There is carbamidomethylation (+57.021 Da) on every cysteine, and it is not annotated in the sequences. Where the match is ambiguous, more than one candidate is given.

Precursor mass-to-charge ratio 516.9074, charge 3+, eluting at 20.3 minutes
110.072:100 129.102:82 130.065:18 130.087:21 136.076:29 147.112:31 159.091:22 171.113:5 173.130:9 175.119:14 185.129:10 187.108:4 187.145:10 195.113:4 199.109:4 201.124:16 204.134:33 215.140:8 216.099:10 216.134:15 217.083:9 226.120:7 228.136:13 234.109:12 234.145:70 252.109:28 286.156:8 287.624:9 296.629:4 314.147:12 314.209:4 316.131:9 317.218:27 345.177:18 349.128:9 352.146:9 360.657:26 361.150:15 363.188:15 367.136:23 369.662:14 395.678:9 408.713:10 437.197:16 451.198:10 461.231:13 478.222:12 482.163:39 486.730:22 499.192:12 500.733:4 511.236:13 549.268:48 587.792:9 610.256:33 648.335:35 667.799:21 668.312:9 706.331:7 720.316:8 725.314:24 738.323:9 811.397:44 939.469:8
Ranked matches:
  HNDDKQYVWESK	0.99
Modifications: none
Elemental formula: C68H97N19O23
Theoretical neutral mass: 1547.7005 Da
Precursor error: -0.1 ppm
Share of listed intensity explained: 67%
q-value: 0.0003
Neutral mass: 1547.700 Da
Interpreted peaks: {"110.07": "H immonium", "129.10": "y1-H2O+", "234.15": "y2+", "549.27": "y4+", "811.40": "y6+", "482.16": "b4+", "648.34": "y5+", "610.26": "b5+", "147.11": "y1+", "136.08": "Y immonium", "252.11": "b2+", "360.66": "b6-H2O++", "367.14": "b3+", "159.09": "W immonium", "130.09": "y1-NH3+", "345.18": "y3-H2O+", "216.13": "y2-H2O+", "363.19": "y3+", "361.15": "b6-NH3++", "369.66": "b6++", "511.24": "prec-NH3+++", "461.23": "y7-H2O++", "451.20": "b7++", "349.13": "b3-H2O+", "217.08": "internal-ES", "738.32": "b6+", "316.13": "internal-WE", "939.47": "y7+", "286.16": "internal-VW", "706.33": "y11++", "296.63": "b5-H2O++", "500.73": "b8++"}

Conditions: Proteins were digested with trypsin. Mass spectrometer used: Q Exactive HF.